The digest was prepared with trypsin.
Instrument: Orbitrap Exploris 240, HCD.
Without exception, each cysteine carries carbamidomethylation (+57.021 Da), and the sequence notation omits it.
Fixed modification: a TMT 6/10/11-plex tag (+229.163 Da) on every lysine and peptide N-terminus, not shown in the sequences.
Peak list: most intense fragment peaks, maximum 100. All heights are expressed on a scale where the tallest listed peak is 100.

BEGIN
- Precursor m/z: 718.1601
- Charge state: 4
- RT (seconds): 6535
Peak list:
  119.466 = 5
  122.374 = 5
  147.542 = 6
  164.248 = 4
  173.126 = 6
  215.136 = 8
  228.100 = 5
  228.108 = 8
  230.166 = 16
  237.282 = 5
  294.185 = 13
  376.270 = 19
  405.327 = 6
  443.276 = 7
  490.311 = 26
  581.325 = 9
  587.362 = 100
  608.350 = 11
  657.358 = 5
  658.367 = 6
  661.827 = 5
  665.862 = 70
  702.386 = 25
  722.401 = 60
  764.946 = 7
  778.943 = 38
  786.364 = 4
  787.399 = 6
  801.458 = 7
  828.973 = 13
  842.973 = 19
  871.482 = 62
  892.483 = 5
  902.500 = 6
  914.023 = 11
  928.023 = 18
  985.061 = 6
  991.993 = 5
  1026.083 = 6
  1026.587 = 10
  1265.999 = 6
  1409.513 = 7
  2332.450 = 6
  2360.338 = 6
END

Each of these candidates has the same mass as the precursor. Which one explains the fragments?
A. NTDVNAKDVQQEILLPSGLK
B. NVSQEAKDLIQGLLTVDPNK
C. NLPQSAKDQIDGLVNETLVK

Answer: B
Looking at matched b and y ions, we get 1 for A, 17 for B and 2 for C.

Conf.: 0.99
Peak labels: y1 (376.270), y2 (490.311), y3 (587.362), y3++ (294.185), y4 (702.386), y5 (801.458), y6 (902.500), b2 (443.276), b4 (658.367), b5 (787.399), b7++ (608.350), b8++ (665.862), b9++ (722.401), b10++ (778.943), b11++ (842.973), b12++ (871.482), b13++ (928.023), b15-H2O++ (1026.083), internal-LT (215.136), tag ion (230.166), b15-H2O++ iso1 (1026.587)